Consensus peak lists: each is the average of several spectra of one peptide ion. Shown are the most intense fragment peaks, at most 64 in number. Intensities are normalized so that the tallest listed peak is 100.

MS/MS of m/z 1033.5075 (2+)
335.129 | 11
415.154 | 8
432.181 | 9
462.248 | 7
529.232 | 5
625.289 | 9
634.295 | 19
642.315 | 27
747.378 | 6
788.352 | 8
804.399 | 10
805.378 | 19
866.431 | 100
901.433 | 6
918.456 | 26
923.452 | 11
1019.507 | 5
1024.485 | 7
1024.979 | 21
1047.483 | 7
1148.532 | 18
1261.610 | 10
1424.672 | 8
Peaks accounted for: b3 335.129, b4-NH3 415.154, b4 432.181, y4 462.248, b5 529.232, b6-NH3 625.289, y6 634.295, b6 642.315, y7 747.378, b7-NH3 788.352, y8 804.399, b7 805.378, y16(2+) 866.431, b8-NH3 901.433, b8 918.456, y17(2+) 923.452, b9 1019.507, precursor-H2O(2+) 1024.485, precursor-NH3(2+) 1024.979, y10 1047.483, y12 1261.610, y13 1424.672
Best match: YGNPPIYITENGIGDVDTK
Confidence in the match: likely, 65%
Lower-ranked matches: YGNPPIYITENGIGDIDSK (unlikely, 25%)

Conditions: Sample from Zea mays. Fragmentation technique: CID.